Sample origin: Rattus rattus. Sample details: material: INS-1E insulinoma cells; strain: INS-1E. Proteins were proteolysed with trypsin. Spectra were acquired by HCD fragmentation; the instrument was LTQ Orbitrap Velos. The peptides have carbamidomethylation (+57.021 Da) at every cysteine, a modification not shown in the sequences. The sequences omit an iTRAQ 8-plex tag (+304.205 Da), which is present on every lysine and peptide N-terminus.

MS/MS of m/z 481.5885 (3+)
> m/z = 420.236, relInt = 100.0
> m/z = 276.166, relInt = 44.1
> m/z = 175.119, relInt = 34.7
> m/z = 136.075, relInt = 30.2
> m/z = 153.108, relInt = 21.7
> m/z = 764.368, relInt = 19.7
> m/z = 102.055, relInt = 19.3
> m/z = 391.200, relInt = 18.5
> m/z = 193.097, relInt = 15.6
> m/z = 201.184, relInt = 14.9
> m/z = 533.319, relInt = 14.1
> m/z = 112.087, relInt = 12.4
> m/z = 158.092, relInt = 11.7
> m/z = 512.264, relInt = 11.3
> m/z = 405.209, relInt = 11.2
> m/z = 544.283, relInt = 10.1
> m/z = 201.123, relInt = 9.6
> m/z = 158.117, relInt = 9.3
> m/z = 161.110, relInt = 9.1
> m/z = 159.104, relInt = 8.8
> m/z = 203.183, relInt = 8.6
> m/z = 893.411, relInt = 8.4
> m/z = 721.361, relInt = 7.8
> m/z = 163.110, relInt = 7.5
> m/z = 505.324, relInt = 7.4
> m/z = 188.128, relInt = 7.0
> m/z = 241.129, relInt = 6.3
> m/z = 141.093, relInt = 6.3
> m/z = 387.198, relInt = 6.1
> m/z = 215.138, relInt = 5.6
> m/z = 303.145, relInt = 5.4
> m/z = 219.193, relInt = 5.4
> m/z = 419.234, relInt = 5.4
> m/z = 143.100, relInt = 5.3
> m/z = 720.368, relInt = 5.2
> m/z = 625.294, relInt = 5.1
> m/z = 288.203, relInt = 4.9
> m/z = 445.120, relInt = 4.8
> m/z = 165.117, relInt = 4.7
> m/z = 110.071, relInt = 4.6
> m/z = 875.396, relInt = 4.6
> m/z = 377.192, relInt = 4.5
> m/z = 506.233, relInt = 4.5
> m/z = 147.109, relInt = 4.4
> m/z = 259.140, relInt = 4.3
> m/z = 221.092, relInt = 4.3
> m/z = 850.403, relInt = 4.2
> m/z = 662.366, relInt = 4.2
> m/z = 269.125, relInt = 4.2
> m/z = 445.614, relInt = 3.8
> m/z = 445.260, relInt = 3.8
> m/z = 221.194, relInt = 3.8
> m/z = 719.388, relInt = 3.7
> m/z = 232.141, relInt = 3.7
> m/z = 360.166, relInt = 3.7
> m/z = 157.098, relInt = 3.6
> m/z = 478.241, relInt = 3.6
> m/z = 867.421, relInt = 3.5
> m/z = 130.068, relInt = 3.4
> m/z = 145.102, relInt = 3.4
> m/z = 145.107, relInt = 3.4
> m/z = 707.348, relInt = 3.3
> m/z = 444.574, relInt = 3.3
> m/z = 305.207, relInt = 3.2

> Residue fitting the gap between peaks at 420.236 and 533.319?
They sit 113.083 apart, and that matches leucine or isoleucine (L/I) (residue mass 113.084).

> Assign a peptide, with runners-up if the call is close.
#1 DLEGYRETR (prob. 99%)

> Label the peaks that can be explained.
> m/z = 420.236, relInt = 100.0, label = b1+
> m/z = 276.166, relInt = 44.1, label = y2+
> m/z = 175.119, relInt = 34.7, label = y1+
> m/z = 136.075, relInt = 30.2, label = imm. Y
> m/z = 153.108, relInt = 21.7, label = ?
> m/z = 764.368, relInt = 19.7, label = y6-NH3+
> m/z = 102.055, relInt = 19.3, label = imm. E
> m/z = 391.200, relInt = 18.5, label = y6++
> m/z = 193.097, relInt = 15.6, label = internal-GY-CO
> m/z = 201.184, relInt = 14.9, label = ?
> m/z = 533.319, relInt = 14.1, label = b2+
> m/z = 112.087, relInt = 12.4, label = imm. R-NH3
> m/z = 158.092, relInt = 11.7, label = y1-NH3+
> m/z = 512.264, relInt = 11.3, label = y8++
> m/z = 405.209, relInt = 11.2, label = y3+
> m/z = 544.283, relInt = 10.1, label = y4-NH3+
> m/z = 201.123, relInt = 9.6, label = ?
> m/z = 158.117, relInt = 9.3, label = ?
> m/z = 161.110, relInt = 9.1, label = ?
> m/z = 159.104, relInt = 8.8, label = ?
> m/z = 203.183, relInt = 8.6, label = ?
> m/z = 893.411, relInt = 8.4, label = y7-NH3+
> m/z = 721.361, relInt = 7.8, label = ?
> m/z = 163.110, relInt = 7.5, label = ?
> m/z = 505.324, relInt = 7.4, label = a2+
> m/z = 188.128, relInt = 7.0, label = ?
> m/z = 241.129, relInt = 6.3, label = ?
> m/z = 141.093, relInt = 6.3, label = ?
> m/z = 387.198, relInt = 6.1, label = y3-H2O+
> m/z = 215.138, relInt = 5.6, label = ?
> m/z = 303.145, relInt = 5.4, label = ?
> m/z = 219.193, relInt = 5.4, label = ?
> m/z = 419.234, relInt = 5.4, label = ?
> m/z = 143.100, relInt = 5.3, label = ?
> m/z = 720.368, relInt = 5.2, label = ?
> m/z = 625.294, relInt = 5.1, label = ?
> m/z = 288.203, relInt = 4.9, label = ?
> m/z = 445.120, relInt = 4.8, label = ?
> m/z = 165.117, relInt = 4.7, label = ?
> m/z = 110.071, relInt = 4.6, label = ?
> m/z = 875.396, relInt = 4.6, label = ?
> m/z = 377.192, relInt = 4.5, label = internal-GYR
> m/z = 506.233, relInt = 4.5, label = internal-EGYR
> m/z = 147.109, relInt = 4.4, label = ?
> m/z = 259.140, relInt = 4.3, label = y2-NH3+
> m/z = 221.092, relInt = 4.3, label = internal-GY
> m/z = 850.403, relInt = 4.2, label = ?
> m/z = 662.366, relInt = 4.2, label = b3+
> m/z = 269.125, relInt = 4.2, label = ?
> m/z = 445.614, relInt = 3.8, label = ?
> m/z = 445.260, relInt = 3.8, label = ?
> m/z = 221.194, relInt = 3.8, label = ?
> m/z = 719.388, relInt = 3.7, label = b4+
> m/z = 232.141, relInt = 3.7, label = ?
> m/z = 360.166, relInt = 3.7, label = ?
> m/z = 157.098, relInt = 3.6, label = ?
> m/z = 478.241, relInt = 3.6, label = ?
> m/z = 867.421, relInt = 3.5, label = ?
> m/z = 130.068, relInt = 3.4, label = ?
> m/z = 145.102, relInt = 3.4, label = ?
> m/z = 145.107, relInt = 3.4, label = ?
> m/z = 707.348, relInt = 3.3, label = y5-NH3+
> m/z = 444.574, relInt = 3.3, label = ?
> m/z = 305.207, relInt = 3.2, label = whole tag

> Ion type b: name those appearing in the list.
b1, b2, b3 and b4.

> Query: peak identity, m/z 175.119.
Peak at m/z 175.119, assigned y1+: the last residue (R), charge 1+.

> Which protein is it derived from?
N(alpha)-acetyltransferase 15, NatA auxiliary subunit (Naa15, D3ZD89, Rattus norvegicus), residues 129 to 137 (not unique: other genes encoding it, 1).

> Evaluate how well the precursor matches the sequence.
The computed m/z is 481.5895; the error is therefore -2.2 ppm.